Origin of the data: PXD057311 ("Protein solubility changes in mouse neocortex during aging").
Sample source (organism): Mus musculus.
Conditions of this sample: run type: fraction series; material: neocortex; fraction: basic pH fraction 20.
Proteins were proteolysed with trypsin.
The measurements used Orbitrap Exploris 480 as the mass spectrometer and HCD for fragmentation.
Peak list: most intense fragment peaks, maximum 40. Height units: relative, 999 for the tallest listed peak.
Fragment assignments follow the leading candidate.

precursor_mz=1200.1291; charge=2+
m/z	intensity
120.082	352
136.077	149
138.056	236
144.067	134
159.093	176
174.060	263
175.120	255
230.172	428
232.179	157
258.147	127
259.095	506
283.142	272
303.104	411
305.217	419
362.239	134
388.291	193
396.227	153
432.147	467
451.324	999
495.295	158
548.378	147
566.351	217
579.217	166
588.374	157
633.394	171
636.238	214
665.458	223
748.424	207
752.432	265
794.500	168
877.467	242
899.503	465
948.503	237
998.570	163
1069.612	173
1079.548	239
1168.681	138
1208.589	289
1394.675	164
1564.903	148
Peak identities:
451.324  y1
566.351  y2
752.432  y3
899.503  y4
998.570  y5
1069.612  y6
1168.681  y7
174.060  b1
303.104  b2
432.147  b3
579.217  b4
636.238  b5
258.147  internal GIS
259.095  internal EE
283.142  internal PGQ
396.227  internal PGQL
495.295  internal PGQLV
120.082  F immonium
159.093  W immonium
305.217  intact tag
Match: [Acetyl]-MEEFGISPGQLVAVFWDK[TMTpro]
P(correct): 0.99
Modified residues: acetylation on the N-terminus and a TMTpro tag on K18
Calculated mass: 2398.2204 Da
Share of listed intensity explained: 60%
From protein: Anamorsin (Ciapin1, Q8WTY4)
Species: Mus musculus
Order not shown by the fragments: I6-L11
Probably mixed in: [TMTpro]-GTGLDEAMEWLVETLK[TMTpro] (2+, m/z 1200.67): b4 633.394, y3 665.458, b5 748.424, y4 794.500, b6 877.467, b7 948.503, b8 1079.548, b9 1208.589, b10 1394.675